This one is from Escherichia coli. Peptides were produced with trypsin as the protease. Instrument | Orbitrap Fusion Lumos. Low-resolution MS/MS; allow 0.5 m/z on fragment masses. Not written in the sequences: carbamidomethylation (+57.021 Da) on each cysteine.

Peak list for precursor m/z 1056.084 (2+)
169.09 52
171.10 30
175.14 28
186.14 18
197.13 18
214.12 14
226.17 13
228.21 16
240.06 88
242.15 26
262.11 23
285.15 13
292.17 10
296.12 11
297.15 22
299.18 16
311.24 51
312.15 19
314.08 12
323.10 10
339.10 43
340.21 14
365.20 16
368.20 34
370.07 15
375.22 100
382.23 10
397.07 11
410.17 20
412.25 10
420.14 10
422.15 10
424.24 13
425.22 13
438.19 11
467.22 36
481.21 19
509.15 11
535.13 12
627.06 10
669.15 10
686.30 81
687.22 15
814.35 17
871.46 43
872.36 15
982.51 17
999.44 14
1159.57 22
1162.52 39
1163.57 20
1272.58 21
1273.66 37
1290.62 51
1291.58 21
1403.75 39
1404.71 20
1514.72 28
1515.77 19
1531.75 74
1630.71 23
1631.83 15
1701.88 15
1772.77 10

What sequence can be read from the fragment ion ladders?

Charge 2+ and m/z 1056.084 put the neutral mass of the precursor at 2110.153 Da.

y ladder, starting at 19.018 for water plus a proton, read from the C-terminus:
y1 175.14: +156.12 = R
y2 262.11: +86.97 = S
y3 375.22: +113.11 = L/I
y ion 686.30: +311.08 = a gap (residues unknown)
y ion 814.35: +128.05 = K/Q
y ion 871.46: +57.11 = G
y ion 999.44: +127.98 = K/Q
y ion 1162.52: +163.08 = Y
y ion 1290.62: +128.10 = K/Q
y ion 1403.75: +113.13 = L/I
y ion 1531.75: +128.00 = K/Q
y ion 1630.71: +98.96 = V
y ion 1701.88: +71.17 = A
MH+ - last y ion: 409.28 = a gap (residues unknown)

b ladder from the N-terminus, baseline proton = 1.007:
b2 171.10: +170.09 = a gap that fits A + V, or G + L/I (order open)
b3 242.15: +71.05 = A
b4 339.10: +96.95 = P
b5 410.17: +71.07 = A
b6 481.21: +71.04 = A

So far the sequence reads [170.09 Da]APAAV(K/Q)L(K/Q)Y(K/Q)G(K/Q)[311.08 Da]LSR, with masses in place of the unread parts. L is written for L/I.

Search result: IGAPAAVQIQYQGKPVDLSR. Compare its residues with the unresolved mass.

170.09: IG, 170.106 by calculation
311.08: PVD, 311.148 by calculation
The whole peptide comes to 2110.153 Da, against 2110.153 measured.

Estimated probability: 0.99
Ion assignments:
175.14,y1
262.11,y2
375.22,y3
686.30,y6
814.35,y7
871.46,y8
999.44,y9
1162.52,y10
1290.62,y11
1403.75,y12
1531.75,y13
1630.71,y14
1701.88,y15
171.10,b2
242.15,b3
339.10,b4
410.17,b5
481.21,b6
982.51,y9-17
1272.58,y11-18
1273.66,y11-17
1514.72,y13-17
214.12,a3
311.24,a4
382.23,a5
687.22,y6 iso1
872.36,y8 iso1
1163.57,y10 iso1
1291.58,y11 iso1
1404.71,y12 iso1
1515.77,y13-17 iso1
1631.83,y14 iso1